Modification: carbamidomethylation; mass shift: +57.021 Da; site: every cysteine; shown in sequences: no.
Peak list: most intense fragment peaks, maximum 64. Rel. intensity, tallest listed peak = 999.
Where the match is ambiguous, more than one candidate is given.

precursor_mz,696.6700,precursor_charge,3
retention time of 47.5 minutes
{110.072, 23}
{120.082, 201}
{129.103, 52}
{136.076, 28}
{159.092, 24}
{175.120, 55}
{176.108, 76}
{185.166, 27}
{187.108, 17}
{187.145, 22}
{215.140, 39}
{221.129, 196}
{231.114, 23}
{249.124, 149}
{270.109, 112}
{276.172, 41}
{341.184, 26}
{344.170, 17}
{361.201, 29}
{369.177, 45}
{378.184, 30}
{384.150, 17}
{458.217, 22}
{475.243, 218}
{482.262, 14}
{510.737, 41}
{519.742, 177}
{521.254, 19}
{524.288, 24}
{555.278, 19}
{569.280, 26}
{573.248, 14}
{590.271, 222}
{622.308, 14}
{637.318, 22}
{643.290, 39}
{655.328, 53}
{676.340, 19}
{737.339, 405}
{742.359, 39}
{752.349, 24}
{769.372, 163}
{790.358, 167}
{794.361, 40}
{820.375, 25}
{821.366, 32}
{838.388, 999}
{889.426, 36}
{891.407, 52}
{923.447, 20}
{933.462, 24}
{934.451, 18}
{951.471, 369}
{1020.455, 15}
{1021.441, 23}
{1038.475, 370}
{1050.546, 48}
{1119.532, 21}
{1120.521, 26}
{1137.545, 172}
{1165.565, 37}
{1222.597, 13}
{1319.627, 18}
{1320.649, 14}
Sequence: FTFKMNPGDVITFDNWR, 0.90
Molecular formula: C97H138N24O26S; Monoisotopic mass: 2086.9935 Da; Precursor mass error: -2.5 ppm; Explained intensity: 87%; Source protein: Gamma-butyrobetaine dioxygenase (BBOX1, O75936); Residues: 328-344; Species: Homo sapiens; Order not fixed by the main ion series: F1-T2, F3-K4
Peak identities: 120.082 Imm-F, 159.092 Imm-W, 175.120 y1, 187.145 int. IT-CO, 215.140 int. IT, 221.129 a2, 231.114 b2-H2O, 249.124 b2, 270.109 int. PGD, 276.172 int. FK, 344.170 y2-NH3, 361.201 y2, 369.177 y5²⁺, 378.184 b3-H2O, 384.150 int. NPGD, 458.217 y3-NH3, 475.243 y3, 482.262 int. PGDVI, 510.737 b9-H2O²⁺, 519.742 b9²⁺, 521.254 int. FKMN, 524.288 b4, 569.280 b10²⁺, 573.248 y4-NH3, 590.271 y4, 637.318 b5-H2O, 655.328 b5, 676.340 b12²⁺, 737.339 y5, 752.349 b6-NH3, 769.372 b6, 820.375 y6-H2O, 821.366 y6-NH3, 838.388 y6, 923.447 b8, 933.462 y7-H2O, 934.451 y7-NH3, 951.471 y7, 1020.455 b9-H2O, 1021.441 b9-NH3, 1038.475 b9, 1050.546 y8, 1119.532 b10-H2O, 1120.521 b10-NH3, 1137.545 b10, 1165.565 y9, 1222.597 y10

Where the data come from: The biological material was derived from Homo sapiens. The enzyme used for digestion was trypsin. Dissociation method: HCD.